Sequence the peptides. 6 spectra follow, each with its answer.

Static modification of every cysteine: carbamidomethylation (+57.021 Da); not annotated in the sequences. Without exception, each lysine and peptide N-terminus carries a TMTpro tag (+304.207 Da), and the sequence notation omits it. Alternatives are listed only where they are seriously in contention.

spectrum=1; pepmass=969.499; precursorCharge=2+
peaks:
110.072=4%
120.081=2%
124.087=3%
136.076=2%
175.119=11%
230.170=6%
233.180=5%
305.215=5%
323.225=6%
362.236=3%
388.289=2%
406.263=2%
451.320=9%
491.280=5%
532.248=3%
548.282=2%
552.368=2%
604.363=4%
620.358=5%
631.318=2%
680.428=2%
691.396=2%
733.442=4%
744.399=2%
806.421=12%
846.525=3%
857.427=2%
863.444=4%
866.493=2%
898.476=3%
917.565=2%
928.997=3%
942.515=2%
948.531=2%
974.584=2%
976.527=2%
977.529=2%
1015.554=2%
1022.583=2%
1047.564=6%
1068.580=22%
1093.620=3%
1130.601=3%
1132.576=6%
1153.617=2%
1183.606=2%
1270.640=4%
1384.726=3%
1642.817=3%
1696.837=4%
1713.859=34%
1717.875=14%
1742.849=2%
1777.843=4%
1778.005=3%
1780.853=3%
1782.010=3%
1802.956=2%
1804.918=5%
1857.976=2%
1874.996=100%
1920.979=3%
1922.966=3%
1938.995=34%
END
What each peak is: 175.119 y1, 305.215 tag ion, 362.236 b1, 491.280 b2, 532.248 y5, 604.363 b3, 631.318 y6, 691.396 b4, 744.399 y7, 806.421 b5, 863.444 b6, 898.476 y9-CH4SO, 948.531 a7, 976.527 b7, 977.529 b7 M+1, 1047.564 b8, 1068.580 y11-CH4SO, 1130.601 b9-CH4SO, 1132.576 y11, 1183.606 y12-CH4SO, 1270.640 y13-CH4SO
Likeliest peptide: GELSDGIAM[Oxidation]LVAGNDR
Conf.: 0.99
Alternatives: none in contention

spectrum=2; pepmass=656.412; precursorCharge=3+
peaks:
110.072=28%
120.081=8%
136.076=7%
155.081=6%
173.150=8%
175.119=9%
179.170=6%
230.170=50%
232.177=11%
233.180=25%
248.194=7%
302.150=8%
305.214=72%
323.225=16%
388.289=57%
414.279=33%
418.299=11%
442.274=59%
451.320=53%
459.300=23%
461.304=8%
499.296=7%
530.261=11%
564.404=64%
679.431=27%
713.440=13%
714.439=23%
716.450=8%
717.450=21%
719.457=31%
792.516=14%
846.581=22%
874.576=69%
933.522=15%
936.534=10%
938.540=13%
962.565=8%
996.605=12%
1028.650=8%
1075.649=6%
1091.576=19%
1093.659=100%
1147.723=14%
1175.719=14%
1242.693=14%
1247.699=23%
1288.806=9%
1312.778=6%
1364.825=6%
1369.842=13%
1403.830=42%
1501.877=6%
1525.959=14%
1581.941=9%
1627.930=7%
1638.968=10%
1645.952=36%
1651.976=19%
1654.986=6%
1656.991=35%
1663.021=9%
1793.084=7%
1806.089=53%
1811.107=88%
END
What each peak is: 110.072 H immonium, 120.081 F immonium, 155.081 int PG, 302.150 int PGF, 305.214 tag ion, 414.279 a1, 442.274 b1, 451.320 y1, 530.261 int PGFLD, 564.404 y2, 679.431 y3, 792.516 y4, 846.581 a2, 874.576 b2, 996.605 y6, 1028.650 b4, 1075.649 y7-H2O, 1093.659 y7, 1147.723 a5, 1175.719 b5, 1288.806 b6, 1403.830 b7, 1525.959 y8
Likeliest peptide: HKPGFLDLK
Conf.: 0.99
Alternatives: none in contention

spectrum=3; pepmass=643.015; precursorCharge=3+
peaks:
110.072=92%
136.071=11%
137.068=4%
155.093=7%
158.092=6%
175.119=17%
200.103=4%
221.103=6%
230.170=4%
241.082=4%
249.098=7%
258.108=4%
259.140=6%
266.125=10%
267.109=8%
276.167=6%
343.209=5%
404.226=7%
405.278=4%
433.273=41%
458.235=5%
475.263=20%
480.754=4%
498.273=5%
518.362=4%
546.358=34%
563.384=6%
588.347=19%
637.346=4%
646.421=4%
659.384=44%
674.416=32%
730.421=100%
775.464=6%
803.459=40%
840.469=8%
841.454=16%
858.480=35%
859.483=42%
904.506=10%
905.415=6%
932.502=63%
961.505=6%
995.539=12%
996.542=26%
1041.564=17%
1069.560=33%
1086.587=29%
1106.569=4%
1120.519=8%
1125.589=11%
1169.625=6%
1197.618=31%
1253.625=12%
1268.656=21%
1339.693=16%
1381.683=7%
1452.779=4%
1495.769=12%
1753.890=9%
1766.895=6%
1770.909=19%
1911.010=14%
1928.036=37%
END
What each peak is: 110.072 H immonium, 158.092 y1-NH3, 175.119 y1, 200.103 int QA, 249.098 int EH-H2O, 258.108 int QE, 259.140 y2-NH3, 266.125 int HQ, 267.109 int EH, 276.167 y2, 404.226 y3, 405.278 a1, 433.273 b1, 458.235 y4-NH3, 475.263 y4, 498.273 y9^2, 518.362 a2, 546.358 b2, 588.347 y5, 637.346 p-NH3^3, 646.421 a3, 659.384 y6, 674.416 b3, 730.421 y7, 775.464 a4, 803.459 b4, 840.469 y8-H2O, 841.454 y8-NH3, 858.480 y8, 904.506 a5, 932.502 b5, 995.539 y9, 1041.564 a6, 1069.560 b6, 1106.569 y10-H2O, 1169.625 a7, 1197.618 b7, 1253.625 y11, 1268.656 b8, 1339.693 b9, 1381.683 y12, 1452.779 b10
Likeliest peptide: QLQEEHQAALAQTR
Conf.: 0.99
Alternatives: none in contention

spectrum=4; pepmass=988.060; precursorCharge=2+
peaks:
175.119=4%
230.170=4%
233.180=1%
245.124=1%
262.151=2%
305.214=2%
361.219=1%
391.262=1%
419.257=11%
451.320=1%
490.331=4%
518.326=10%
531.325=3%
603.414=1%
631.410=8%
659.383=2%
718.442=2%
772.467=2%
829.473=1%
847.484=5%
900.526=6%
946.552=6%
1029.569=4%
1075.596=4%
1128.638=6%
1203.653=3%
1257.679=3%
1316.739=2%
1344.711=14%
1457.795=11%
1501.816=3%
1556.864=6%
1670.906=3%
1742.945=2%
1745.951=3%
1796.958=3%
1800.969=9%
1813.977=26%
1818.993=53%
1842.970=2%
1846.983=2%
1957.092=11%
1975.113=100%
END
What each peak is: 175.119 y1, 245.124 y2-NH3, 262.151 y2, 305.214 tag ion, 361.219 y3, 391.262 a1, 419.257 b1, 490.331 a2, 518.326 b2, 531.325 y5, 603.414 a3, 631.410 b3, 659.383 y6, 718.442 b4, 772.467 y7, 829.473 b5-H2O, 847.484 b5, 900.526 y8, 946.552 b6, 1029.569 y9, 1075.596 b7, 1128.638 y10, 1203.653 b8, 1257.679 y11, 1316.739 b9, 1344.711 y12, 1457.795 y13, 1501.816 b11, 1556.864 y14, 1975.113 p
Likeliest peptide: NVISEVEQLQGLVSR
Conf.: 0.99
Alternatives: none in contention

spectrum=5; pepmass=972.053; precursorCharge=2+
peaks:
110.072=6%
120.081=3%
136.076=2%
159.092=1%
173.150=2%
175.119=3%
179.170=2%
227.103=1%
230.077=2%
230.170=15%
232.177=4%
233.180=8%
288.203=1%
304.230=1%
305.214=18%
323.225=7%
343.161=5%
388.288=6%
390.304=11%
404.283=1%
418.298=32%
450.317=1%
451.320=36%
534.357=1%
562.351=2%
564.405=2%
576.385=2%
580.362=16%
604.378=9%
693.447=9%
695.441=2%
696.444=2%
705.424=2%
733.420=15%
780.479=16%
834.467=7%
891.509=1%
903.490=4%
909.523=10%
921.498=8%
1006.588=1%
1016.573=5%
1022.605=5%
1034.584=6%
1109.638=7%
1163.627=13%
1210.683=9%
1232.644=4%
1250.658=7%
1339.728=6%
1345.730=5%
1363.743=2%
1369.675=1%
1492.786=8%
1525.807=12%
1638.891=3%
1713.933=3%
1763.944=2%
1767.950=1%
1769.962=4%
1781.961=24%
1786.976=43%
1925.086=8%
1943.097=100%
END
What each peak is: 159.092 W immonium, 305.214 tag ion, 390.304 a1, 418.298 b1, 451.320 y1, 562.351 y2-H2O, 576.385 a2, 580.362 y2, 604.378 b2, 693.447 y3, 705.424 a3, 733.420 b3, 780.479 y4, 834.467 b4, 891.509 y5-H2O, 903.490 b5-H2O, 909.523 y5, 921.498 b5, 1006.588 a6, 1016.573 b6-H2O, 1022.605 y6, 1034.584 b6, 1109.638 y7, 1163.627 b7, 1210.683 y8, 1232.644 b8-H2O, 1250.658 b8, 1339.728 y9, 1345.730 b9-H2O, 1363.743 b9, 1492.786 b10, 1525.807 y10, 1943.097 p
Likeliest peptide: LWETSLESLEK
Conf.: 0.99
Alternatives: none in contention

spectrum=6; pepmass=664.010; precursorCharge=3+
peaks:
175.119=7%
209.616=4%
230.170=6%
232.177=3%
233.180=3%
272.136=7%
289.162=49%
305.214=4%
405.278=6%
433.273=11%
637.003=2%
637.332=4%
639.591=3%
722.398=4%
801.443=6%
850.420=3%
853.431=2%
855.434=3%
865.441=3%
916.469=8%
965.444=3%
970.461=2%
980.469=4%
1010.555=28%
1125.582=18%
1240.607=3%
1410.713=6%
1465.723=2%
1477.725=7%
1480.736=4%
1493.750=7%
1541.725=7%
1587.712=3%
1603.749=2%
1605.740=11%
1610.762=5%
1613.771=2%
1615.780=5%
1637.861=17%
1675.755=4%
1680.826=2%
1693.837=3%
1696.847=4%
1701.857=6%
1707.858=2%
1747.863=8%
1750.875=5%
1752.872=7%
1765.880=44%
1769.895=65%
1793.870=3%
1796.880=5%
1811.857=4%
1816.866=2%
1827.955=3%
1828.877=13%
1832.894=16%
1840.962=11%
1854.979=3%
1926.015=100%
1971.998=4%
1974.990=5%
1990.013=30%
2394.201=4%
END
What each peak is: 175.119 y1, 272.136 y2-NH3, 289.162 y2, 305.214 tag ion, 405.278 a1, 433.273 b1, 637.332 b3, 722.398 int DSSK, 801.443 b5-CH4SO, 865.441 b5, 916.469 b6-CH4SO, 980.469 b6, 1010.555 y6, 1125.582 y7, 1240.607 y8, 1410.713 y10, 1493.750 y11-CH4SO, 1637.861 b10-CH4SO, 1701.857 b10, 1990.013 p
Likeliest peptide: QM[Oxidation]GIDDSSKDNR
Conf.: 0.99
Alternatives: none in contention

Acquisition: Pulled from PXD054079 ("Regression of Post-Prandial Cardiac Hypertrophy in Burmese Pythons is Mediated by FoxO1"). The sample originates from Python bivittatus. Proteolysis was carried out with trypsin. The experiment used Q Exactive HF-X as its mass spectrometer. Peaks come from MaxQuant's processed lists, in which most multiply charged fragments are given as 1+.